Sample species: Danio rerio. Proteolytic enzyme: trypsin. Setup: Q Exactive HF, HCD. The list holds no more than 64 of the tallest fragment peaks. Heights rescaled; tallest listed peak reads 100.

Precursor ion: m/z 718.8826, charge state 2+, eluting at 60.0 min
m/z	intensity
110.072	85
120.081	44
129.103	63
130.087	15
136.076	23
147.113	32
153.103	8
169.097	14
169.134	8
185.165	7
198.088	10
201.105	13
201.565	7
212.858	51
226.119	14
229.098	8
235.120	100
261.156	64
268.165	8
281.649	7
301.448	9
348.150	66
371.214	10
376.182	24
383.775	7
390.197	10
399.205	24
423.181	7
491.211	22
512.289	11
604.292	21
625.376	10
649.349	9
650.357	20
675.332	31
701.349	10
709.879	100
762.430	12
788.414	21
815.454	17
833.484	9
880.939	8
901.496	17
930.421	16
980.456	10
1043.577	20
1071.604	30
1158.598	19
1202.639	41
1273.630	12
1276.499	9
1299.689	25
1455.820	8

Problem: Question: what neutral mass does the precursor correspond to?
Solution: 1435.751 Da, the result of (m/z minus 1.00728) times 2.

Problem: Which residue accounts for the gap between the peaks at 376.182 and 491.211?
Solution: Taking the difference yields 115.029, in agreement with aspartate (D), residue mass 115.027.

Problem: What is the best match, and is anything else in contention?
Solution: HPMGLIIALDDNK 99%

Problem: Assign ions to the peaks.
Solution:
235.12 b2
709.88 precursor-H2O++
110.07 imm(H)
348.15 b3-H2O
261.16 y2
129.10 y1-H2O
1202.64 y11
147.11 y1
675.33 y6
1071.60 y10
1299.69 y12
399.21 internal-PMGL
376.18 y3
491.21 y4
788.41 y7
604.29 y5
1043.58 b10-H2O
650.36 y12++
1158.60 b11-H2O
901.50 y8
815.45 b8-H2O
130.09 y1-NH3
201.11 internal-PM-CO
1273.63 b12-NH3
762.43 b7
512.29 internal-PMGLI
625.38 internal-PMGLII
649.35 b6
833.48 b8
229.10 internal-PM
423.18 b4

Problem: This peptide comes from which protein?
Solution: Sucrase-isomaltase, intestinal (si, A0AC58HWA7), residues 799 to 811.

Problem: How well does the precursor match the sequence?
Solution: The deviation from the calculated m/z of 718.8819 is +0.9 ppm.